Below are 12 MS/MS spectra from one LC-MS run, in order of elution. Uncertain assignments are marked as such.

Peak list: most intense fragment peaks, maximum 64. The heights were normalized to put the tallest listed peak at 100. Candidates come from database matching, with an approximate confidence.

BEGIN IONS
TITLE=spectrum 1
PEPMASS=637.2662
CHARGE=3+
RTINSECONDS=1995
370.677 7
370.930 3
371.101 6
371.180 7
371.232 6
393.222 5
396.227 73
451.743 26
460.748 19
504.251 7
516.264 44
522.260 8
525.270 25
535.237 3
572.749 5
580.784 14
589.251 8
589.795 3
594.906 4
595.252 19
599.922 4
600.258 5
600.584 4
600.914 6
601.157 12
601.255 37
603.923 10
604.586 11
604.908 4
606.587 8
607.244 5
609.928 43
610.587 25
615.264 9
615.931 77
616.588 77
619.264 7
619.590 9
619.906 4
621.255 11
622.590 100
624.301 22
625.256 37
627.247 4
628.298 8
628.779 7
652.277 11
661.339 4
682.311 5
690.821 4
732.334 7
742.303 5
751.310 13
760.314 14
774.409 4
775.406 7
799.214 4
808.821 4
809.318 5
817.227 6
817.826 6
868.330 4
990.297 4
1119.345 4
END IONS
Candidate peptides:
* M(ox)KDTDSEEEIREAFR, carrying a calcium ion in place of two protons (+37.947 Da) at an undetermined site - fairly confident
Peak annotations: y3 at 393.222, y6^2 at 396.227, y7-H2O^2 at 451.743, y7^2 at 460.748, y4-H2O at 504.251, y8-H2O^2 at 516.264, y4 at 522.260, y8^2 at 525.270, y9-NH3^2 at 600.258, b5 at 607.244, p-CH4SO^3 at 615.931, y10^2 at 652.277, y5-NH3 at 661.339, y12-H2O^2 at 751.310, y12^2 at 760.314, y6-NH3 at 774.409, y13-H2O^2 at 808.821, y13-NH3^2 at 809.318, y13^2 at 817.826, b14^2 at 868.330, b8 at 990.297, b9 at 1119.345

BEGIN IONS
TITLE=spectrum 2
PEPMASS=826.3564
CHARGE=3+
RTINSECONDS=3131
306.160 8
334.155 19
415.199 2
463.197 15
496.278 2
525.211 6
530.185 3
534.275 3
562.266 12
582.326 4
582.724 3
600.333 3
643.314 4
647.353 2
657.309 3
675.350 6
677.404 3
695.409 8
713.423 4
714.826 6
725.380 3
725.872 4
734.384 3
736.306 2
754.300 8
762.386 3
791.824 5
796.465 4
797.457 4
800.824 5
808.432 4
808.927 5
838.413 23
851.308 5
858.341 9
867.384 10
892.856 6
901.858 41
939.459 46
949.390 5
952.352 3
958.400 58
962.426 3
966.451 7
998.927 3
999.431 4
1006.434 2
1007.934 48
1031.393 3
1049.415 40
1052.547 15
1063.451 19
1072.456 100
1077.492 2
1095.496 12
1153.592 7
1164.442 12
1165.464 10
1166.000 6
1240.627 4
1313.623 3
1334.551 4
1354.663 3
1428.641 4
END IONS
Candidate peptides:
* FWEVISDEHGIDPTGTYHGDSD - confident
Calculated mass: 2476.0455 Da
Matched intensity: 68%
Cleavage: one end was not made by the enzyme
Order not shown by the fragments: F1-W2, G10-I11, P13-T14, G15-Y17, H18-D22
Peak annotations: a2 at 306.160, b2 at 334.155, int. WEV at 415.199, b3 at 463.197, y10^2 at 525.211, y5 at 530.185, b4 at 562.266, y11^2 at 582.724, a5 at 647.353, b11^2 at 657.309, b5 at 675.350, b12^2 at 714.826, a6 at 734.384, y14^2 at 736.306, b6 at 762.386, y15-H2O^2 at 791.824, y15^2 at 800.824, y8 at 851.308, y16^2 at 858.341, y17-H2O^2 at 892.856, y17^2 at 901.858, y18-H2O^2 at 949.390, y18^2 at 958.400, y19-H2O^2 at 998.927, y19-H2O^2 isotope at 999.431, y19^2 at 1007.934, y10 at 1049.415, y20-H2O^2 at 1063.451, y20^2 at 1072.456, y11 at 1164.442, b11 at 1313.623, y13 at 1334.551, b12 at 1428.641

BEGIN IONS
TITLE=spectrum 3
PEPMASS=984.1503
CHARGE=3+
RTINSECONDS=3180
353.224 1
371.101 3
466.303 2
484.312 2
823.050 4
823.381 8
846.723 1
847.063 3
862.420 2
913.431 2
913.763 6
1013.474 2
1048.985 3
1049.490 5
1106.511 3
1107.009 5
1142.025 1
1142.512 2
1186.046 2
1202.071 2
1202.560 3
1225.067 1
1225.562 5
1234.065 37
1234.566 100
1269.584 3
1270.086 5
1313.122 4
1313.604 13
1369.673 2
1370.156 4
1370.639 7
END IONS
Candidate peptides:
* VIISAPSADAPMFVM(ox)GVN(deam)HEKYDNSLK - doubtful
* VIISAPSADAPM(ox)FVMGVNHEKYDN(deam)SLK - doubtful
* VIISAPSADAPM(ox)FVMGVN(deam)HEKYDNSLK - doubtful
Peak annotations under the best match: b5-H2O at 466.303, b5 at 484.312, y25^3 at 913.431, y17^2 at 1013.474, y18^2 at 1048.985, y18^2 isotope at 1049.490, y19^2 at 1106.511, y19^2 isotope at 1107.009, y20^2 at 1142.025, y22-CH4SO^2 at 1202.071, y22-H2O^2 at 1225.067, y22-NH3^2 at 1225.562, y22^2 at 1234.065, y22^2 isotope at 1234.566, y23^2 at 1269.584, y23^2 isotope at 1270.086

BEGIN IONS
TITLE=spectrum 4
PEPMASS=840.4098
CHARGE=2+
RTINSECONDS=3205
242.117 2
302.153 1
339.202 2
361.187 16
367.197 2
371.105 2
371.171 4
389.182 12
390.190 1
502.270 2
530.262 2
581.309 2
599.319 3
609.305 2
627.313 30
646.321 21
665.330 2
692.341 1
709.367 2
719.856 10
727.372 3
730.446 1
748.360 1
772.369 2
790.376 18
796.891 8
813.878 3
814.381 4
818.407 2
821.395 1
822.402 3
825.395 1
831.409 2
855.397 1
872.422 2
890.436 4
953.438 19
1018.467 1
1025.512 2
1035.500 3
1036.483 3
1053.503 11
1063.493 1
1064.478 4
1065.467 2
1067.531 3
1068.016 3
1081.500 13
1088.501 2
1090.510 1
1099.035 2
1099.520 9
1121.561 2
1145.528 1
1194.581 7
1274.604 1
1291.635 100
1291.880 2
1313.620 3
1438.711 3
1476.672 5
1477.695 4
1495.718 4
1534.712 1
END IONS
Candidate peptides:
* SPGFPLQYYPYYGK - confident
Calculated mass: 1678.8031 Da
Matched intensity: 83%
Cleavage: one end was not made by the enzyme
Order not shown by the fragments: G13-K14
Peak annotations: int. PLQ at 339.202, a4 at 361.187, y3 at 367.197, b4-H2O at 371.171, b4 at 389.182, y4 at 530.262, b6-H2O at 581.309, b6 at 599.319, y5 at 627.313, y10^2 at 646.321, int. PLQYY at 665.330, b7-H2O at 709.367, y11^2 at 719.856, b7 at 727.372, y12^2 at 748.360, y6 at 790.376, y13^2 at 796.891, p-H2O^2 at 831.409, b8-H2O at 872.422, b8 at 890.436, y7 at 953.438, a9 at 1025.512, b9-H2O at 1035.500, b9-NH3 at 1036.483, b9 at 1053.503, y8-NH3 at 1064.478, y8 at 1081.500, y9 at 1194.581, y10-NH3 at 1274.604, y10 at 1291.635, b11 at 1313.620, y11 at 1438.711, b12 at 1476.672, y12 at 1495.718

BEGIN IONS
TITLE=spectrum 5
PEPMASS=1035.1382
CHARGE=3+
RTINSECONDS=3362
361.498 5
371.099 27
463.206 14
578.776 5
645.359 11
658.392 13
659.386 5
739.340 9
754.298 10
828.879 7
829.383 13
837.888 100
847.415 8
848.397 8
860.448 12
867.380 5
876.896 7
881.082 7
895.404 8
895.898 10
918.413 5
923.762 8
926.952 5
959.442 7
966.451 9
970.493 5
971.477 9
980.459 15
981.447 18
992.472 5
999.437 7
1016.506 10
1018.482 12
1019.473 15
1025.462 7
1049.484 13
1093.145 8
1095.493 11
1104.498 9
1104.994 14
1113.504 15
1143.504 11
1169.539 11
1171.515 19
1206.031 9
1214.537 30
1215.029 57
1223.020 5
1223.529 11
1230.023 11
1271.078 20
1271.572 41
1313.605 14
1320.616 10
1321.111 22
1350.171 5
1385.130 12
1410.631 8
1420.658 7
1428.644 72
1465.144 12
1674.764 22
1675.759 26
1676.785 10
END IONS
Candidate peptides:
* FWEVISDEHGIDPTGTYHGDSDLQ(deam)LDR - fairly confident
* FWEVISDEHGIDPTGSYHGDSDLQLER with an M+1 precursor - doubtful
Calculated mass: 3102.3843 Da
Matched intensity: 45%
Order not shown by the fragments: F1-E3, D7-E8, G10-I11, P13-T14, T16-Y17, G19-D20, S21-D22, L23-D26
Peak annotations under the best match: b3 at 463.206, y10^2 at 578.776, y5 at 645.359, y13^2 at 739.340, y15-H2O^2 at 829.383, y7 at 847.415, y16^2 at 895.898, y9 at 1019.473, y19^2 at 1049.484, y20-H2O^2 at 1104.994, b9 at 1143.504, y21^2 at 1171.515, y22-H2O^2 at 1206.031, y22^2 at 1215.029, b22^2 at 1230.023, y23^2 at 1271.572, b11 at 1313.605, y24^2 at 1321.111, b12-H2O at 1410.631, y12 at 1420.658, b12 at 1428.644, b26^2 at 1465.144, y15 at 1675.759

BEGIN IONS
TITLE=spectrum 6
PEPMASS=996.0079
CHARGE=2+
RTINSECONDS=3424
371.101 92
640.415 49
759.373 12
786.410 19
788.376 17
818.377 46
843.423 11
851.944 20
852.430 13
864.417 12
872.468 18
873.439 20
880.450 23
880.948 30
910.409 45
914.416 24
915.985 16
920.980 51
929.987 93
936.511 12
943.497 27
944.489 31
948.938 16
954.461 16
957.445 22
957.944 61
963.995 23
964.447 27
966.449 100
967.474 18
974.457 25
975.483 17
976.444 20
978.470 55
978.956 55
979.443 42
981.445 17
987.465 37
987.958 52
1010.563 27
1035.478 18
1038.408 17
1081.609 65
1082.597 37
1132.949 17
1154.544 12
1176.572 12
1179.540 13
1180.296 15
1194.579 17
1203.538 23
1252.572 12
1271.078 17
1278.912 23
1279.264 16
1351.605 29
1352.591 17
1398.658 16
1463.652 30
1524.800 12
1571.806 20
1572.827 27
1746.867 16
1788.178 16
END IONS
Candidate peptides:
* RVIISAPSADAPM(ox)FVMGVN - fairly confident
Calculated mass: 1990.0016 Da
Matched intensity: 28%
Cleavage: one end was not made by the enzyme
Order not shown by the fragments: R1-A6, P7-D10, P12-V15
Peak annotations: b6 at 640.415, b15^2 at 786.410, b16-NH3^2 at 843.423, b16^2 at 851.944, b17^2 at 880.450, b17^2 isotope at 880.948, y8 at 910.409, b18-H2O^2 at 920.980, b18^2 at 929.987, y9 at 981.445, b10 at 1010.563, b11 at 1081.609, y13 at 1351.605, b15 at 1571.806

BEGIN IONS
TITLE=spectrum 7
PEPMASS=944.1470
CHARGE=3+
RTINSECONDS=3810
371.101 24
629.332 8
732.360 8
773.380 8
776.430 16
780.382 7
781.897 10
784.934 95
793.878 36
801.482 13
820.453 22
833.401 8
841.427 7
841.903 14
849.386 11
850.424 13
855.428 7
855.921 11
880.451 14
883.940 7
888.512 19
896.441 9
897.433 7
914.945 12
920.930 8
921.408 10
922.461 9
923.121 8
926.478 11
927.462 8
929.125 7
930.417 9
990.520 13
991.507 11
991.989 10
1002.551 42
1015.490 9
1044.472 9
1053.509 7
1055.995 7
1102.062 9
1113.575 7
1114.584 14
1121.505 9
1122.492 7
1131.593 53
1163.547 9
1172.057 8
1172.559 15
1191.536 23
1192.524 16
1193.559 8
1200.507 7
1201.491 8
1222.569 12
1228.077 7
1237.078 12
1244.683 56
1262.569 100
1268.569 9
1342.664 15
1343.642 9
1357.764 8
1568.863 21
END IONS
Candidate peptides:
* KDATNVGDEGGFAPNILENSEALELVK - confident
Calculated mass: 2829.4032 Da
Matched intensity: 66%
Cleavage: one end was not made by the enzyme
Order not shown by the fragments: K1-V6, G7-E9, P14-N15, E21-L23, E24-V26
Peak annotations: b6 at 629.332, y14-NH3^2 at 776.430, y14^2 at 784.934, b16^2 at 793.878, y7 at 801.482, y15^2 at 820.453, b17-H2O^2 at 841.427, b17-NH3^2 at 841.903, b17^2 at 850.424, y8 at 888.512, b18^2 at 914.945, b9 at 930.417, y9 at 1002.551, b20^2 at 1015.490, b11 at 1044.472, y10-H2O at 1113.575, y10-NH3 at 1114.584, y10 at 1131.593, b23-NH3^2 at 1163.547, b23^2 at 1172.057, b23^2 isotope at 1172.559, b12 at 1191.536, b24-NH3^2 at 1228.077, y11 at 1244.683, b13 at 1262.569, b26^2 at 1342.664, y12 at 1357.764, y14 at 1568.863

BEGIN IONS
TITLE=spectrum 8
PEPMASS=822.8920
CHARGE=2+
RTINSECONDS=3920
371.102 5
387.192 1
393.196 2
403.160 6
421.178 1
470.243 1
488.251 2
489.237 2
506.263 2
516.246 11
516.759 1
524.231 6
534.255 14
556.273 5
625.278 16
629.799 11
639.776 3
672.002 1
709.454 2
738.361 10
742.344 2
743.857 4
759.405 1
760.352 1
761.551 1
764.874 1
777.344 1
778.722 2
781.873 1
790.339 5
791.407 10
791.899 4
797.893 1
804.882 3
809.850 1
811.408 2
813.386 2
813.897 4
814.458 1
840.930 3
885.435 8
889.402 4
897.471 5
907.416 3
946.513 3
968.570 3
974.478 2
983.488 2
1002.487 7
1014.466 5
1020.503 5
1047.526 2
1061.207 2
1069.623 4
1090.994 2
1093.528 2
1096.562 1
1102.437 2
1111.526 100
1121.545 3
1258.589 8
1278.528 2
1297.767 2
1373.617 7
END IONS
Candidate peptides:
* GTIDFPEFLTMM(ox)AR - fairly confident
* GTIDFPEFLTM(ox)MAR - doubtful
Calculated mass: 1643.7688 Da
Matched intensity: 71%
Cleavage: one end was not made by the enzyme
Order not shown by the fragments: G1-T2, M12-R14
Peak annotations under the best match: b4 at 387.192, y3 at 393.196, a5 at 506.263, b5-H2O at 516.246, y4 at 524.231, b5 at 534.255, y9^2 at 556.273, y5 at 625.278, y10^2 at 629.799, y6 at 738.361, b7-H2O at 742.344, y12^2 at 743.857, b7 at 760.352, p-H2O^2 at 813.897, y7 at 885.435, b8-H2O at 889.402, b8 at 907.416, b9-H2O at 1002.487, y8 at 1014.466, b9 at 1020.503, y9-CH4SO at 1047.526, y9-H2O at 1093.528, y9 at 1111.526, b10 at 1121.545, y10 at 1258.589, y11 at 1373.617

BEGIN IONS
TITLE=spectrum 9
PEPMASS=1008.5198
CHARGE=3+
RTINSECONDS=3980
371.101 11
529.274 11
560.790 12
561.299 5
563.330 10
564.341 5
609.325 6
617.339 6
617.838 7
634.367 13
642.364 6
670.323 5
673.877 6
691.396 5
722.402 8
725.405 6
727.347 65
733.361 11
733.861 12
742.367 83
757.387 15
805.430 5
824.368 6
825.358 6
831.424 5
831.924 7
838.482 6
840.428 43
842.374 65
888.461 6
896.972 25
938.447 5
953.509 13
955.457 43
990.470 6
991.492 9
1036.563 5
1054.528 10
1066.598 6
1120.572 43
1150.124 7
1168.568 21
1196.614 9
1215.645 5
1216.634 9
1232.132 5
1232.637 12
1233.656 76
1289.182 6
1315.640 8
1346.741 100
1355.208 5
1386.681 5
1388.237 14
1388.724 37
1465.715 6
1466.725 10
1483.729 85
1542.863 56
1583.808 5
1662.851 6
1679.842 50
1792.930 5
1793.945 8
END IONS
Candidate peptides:
* HIADLAGN(deam)PDLILPVPAFNVIN(deam)GGSHAGNK - tentative
* HIADLAGNPDLILPVPAFNVIN(deam)GGSHAGNK with an M+1 precursor - doubtful
Peak annotations under the best match: int. PAFNV at 529.274, int. PAFNVI at 642.364, y7 at 670.323, y8 at 727.347, y15-H2O^2 at 733.361, y15-H2O^2 isotope at 733.861, y15^2 at 742.367, y9-H2O at 824.368, y17-H2O^2 at 831.424, y17-H2O^2 isotope at 831.924, y17^2 at 840.428, y9 at 842.374, y18-NH3^2 at 888.461, y18^2 at 896.972, y19^2 at 953.509, y10 at 955.457, y11 at 1054.528, y12 at 1168.568, y13 at 1315.640, y14 at 1386.681, y15-H2O at 1465.715, y15-H2O isotope at 1466.725, y15 at 1483.729, y17 at 1679.842, y18 at 1792.930, y18 isotope at 1793.945

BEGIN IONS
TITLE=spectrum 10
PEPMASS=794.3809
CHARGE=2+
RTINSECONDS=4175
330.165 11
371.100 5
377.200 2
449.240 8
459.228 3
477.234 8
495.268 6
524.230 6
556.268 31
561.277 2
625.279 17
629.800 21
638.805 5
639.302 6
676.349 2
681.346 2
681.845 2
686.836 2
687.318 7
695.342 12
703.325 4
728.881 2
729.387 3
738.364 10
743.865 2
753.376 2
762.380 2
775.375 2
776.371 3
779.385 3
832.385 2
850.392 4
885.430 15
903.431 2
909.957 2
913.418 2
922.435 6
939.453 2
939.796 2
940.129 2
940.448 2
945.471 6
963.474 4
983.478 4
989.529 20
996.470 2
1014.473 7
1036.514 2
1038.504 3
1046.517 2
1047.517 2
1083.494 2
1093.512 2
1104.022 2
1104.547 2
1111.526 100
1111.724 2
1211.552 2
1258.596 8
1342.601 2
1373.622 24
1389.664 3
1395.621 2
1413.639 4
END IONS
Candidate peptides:
* TIDFPEFLTM(ox)MAR - fairly confident
* TIDFPEFLTMM(ox)AR - doubtful
Calculated mass: 1586.7473 Da
Matched intensity: 73%
Cleavage: one end was not made by the enzyme
Order not shown by the fragments: none
Peak annotations under the best match: b3 at 330.165, y3 at 377.200, a4 at 449.240, b4-H2O at 459.228, b4 at 477.234, y4 at 524.230, y9^2 at 556.268, y5-CH4SO at 561.277, y5 at 625.279, y10^2 at 629.800, y11^2 at 687.318, b6 at 703.325, y6 at 738.364, y12^2 at 743.865, p-CH4SO^2 at 762.380, b7-H2O at 832.385, b7 at 850.392, y7 at 885.430, b8-H2O at 945.471, b8 at 963.474, y8-H2O at 996.470, y8 at 1014.473, b9-H2O at 1046.517, b9-H2O isotope at 1047.517, y9-H2O at 1093.512, y9 at 1111.526, b10 at 1211.552, y10 at 1258.596, b11 at 1342.601, y11 at 1373.622, b12-H2O at 1395.621, b12 at 1413.639

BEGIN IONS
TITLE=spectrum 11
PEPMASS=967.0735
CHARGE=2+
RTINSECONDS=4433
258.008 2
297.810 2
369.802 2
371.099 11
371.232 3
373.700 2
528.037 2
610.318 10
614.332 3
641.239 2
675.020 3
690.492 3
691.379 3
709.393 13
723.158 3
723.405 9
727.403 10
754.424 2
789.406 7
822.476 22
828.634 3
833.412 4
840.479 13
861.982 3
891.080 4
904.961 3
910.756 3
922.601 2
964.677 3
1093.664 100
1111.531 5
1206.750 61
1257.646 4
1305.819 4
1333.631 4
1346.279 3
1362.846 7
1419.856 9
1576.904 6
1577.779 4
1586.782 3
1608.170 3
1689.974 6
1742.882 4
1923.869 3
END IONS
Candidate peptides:
* VTIAQ(deam)GGVLPNIQ(deam)AVLLPK - tentative
* VTIAQ(deam)GGVLPN(deam)IQAVLLPK - tentative
Peak annotations under the best match: b7-H2O at 610.318, b8-H2O at 709.393, b8 at 727.403, b9-H2O at 822.476, b9 at 840.479, y10 at 1093.664, y11 at 1206.750, y12 at 1305.819, y13 at 1362.846, y14 at 1419.856, b16 at 1576.904, b17 at 1689.974

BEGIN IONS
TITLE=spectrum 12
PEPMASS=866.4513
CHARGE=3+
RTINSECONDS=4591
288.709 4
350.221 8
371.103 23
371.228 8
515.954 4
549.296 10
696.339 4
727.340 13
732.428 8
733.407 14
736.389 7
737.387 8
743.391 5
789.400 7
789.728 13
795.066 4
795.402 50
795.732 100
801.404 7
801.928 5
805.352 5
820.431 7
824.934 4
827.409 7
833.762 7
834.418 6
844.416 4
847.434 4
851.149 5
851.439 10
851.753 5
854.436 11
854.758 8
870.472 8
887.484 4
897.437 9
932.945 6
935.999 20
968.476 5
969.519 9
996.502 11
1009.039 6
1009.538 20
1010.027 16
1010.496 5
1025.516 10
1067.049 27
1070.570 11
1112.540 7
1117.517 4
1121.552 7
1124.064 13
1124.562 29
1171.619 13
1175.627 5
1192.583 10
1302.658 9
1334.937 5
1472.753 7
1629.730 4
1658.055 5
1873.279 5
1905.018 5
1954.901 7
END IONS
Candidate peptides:
* VIHDN(deam)FGIVEGLMTTVHAITATQ(deam)K - fairly confident
Calculated mass: 2596.3207 Da
Matched intensity: 34%
Order not shown by the fragments: V1-H3, G7-I8, G11-L12, T20-K24
Peak annotations: b3 at 350.221, y5 at 549.296, b6 at 727.340, y7 at 733.407, y15^2 at 801.404, y8 at 870.472, b8 at 897.437, b17^2 at 932.945, y18^2 at 935.999, b18^2 at 968.476, y9 at 969.519, b9 at 996.502, y19^2 at 1009.538, y20^2 at 1067.049, y10 at 1070.570, y21^2 at 1124.562, y11 at 1171.619, y12 at 1302.658, y14 at 1472.753

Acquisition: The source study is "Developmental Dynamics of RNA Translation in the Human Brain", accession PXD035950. organism=Homo sapiens. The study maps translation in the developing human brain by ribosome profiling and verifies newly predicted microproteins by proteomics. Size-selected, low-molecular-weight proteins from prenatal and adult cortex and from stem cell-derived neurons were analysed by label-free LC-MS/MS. Size-selected gel bands cut and in-gel trypsin digested; peptides extracted with acetonitrile/formic acid; nano reverse-phase C18 LC (2.6 µm beads, 30 cm) gradient; LTQ Orbitrap Velos Pro data-dependent MS/MS, label-free. Conditions of this sample: material: cerebral cortex; time: adult. The protease here was trypsin. Mass spectrometer: LTQ Orbitrap Velos. Fragmentation method: CID.